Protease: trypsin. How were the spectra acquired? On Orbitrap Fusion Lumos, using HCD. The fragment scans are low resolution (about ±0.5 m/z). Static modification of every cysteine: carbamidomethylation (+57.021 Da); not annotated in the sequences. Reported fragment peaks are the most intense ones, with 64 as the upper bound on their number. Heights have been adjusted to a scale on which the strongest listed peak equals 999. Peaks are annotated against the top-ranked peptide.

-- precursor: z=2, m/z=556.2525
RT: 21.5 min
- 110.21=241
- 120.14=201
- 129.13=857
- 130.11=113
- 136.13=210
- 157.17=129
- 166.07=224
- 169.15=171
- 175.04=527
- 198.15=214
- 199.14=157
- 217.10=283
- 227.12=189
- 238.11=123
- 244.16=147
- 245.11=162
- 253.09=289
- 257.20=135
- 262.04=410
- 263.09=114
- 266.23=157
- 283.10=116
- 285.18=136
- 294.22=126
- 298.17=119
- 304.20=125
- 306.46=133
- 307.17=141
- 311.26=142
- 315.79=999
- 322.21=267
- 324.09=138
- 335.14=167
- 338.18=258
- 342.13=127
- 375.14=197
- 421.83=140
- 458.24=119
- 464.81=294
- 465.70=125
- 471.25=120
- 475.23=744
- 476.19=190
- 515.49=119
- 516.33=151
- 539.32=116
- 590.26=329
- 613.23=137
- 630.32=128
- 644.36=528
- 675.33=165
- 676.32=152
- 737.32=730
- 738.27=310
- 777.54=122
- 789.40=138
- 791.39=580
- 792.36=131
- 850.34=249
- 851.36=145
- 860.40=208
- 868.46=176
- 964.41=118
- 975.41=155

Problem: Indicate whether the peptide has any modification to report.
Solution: Yes, it bears oxidation on M1.

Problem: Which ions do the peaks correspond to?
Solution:
* 475.23 = y3
* 737.32 = y5
* 175.04 = y1
* 262.04 = b2
* 590.26 = y4
* 738.27 = y5 13C
* 338.18 = y2
* 850.34 = y6
* 136.13 = imm(Y)
* 120.14 = imm(F)
* 375.14 = b3
* 476.19 = y3 13C
* 245.11 = b2-NH3
* 851.36 = y6 13C
* 458.24 = y3-NH3
* 964.41 = y7

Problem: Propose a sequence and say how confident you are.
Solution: M[Oxidation]NIFDHYR
Certainty: 0.99

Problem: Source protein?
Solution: Serine/threonine kinase YeaG (yeaG, P0ACY5), residues 1 to 8.

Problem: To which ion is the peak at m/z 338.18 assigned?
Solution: m/z 338.18 is y2: the last 2 residues (YR), charge 1+.

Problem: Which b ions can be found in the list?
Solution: b2 and b3.